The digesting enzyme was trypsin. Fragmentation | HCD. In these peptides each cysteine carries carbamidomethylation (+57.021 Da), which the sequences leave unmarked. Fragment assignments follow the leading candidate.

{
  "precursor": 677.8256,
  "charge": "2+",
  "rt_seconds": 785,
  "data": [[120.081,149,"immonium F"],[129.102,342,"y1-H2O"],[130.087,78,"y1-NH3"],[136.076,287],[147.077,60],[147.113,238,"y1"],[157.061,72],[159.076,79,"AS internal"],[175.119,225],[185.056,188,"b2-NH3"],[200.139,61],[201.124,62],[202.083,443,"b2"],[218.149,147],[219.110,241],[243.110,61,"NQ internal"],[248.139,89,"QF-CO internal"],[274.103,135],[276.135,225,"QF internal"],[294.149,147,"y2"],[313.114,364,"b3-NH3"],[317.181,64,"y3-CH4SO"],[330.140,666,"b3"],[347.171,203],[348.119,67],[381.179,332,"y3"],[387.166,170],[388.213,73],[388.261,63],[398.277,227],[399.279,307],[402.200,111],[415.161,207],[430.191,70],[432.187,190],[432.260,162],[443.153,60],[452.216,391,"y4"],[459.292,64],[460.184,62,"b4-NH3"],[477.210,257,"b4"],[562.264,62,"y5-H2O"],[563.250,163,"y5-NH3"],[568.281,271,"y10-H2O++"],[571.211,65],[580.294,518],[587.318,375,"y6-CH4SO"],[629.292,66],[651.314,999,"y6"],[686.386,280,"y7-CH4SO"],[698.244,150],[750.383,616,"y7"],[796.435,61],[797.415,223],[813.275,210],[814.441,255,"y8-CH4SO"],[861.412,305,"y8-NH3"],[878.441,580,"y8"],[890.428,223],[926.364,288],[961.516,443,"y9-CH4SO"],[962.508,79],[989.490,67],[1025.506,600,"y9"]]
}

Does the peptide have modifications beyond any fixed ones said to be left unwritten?
Yep: oxidation on M11.

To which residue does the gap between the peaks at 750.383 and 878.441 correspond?
A residue mass of 128.059, that of glutamine (Q), matches the observed gap of 128.058.

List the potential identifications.
#1 SNQFQVAQASM[Oxidation]K (0.99)

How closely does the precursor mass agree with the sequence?
Theory gives m/z 677.8246; the error is then +1.4 ppm.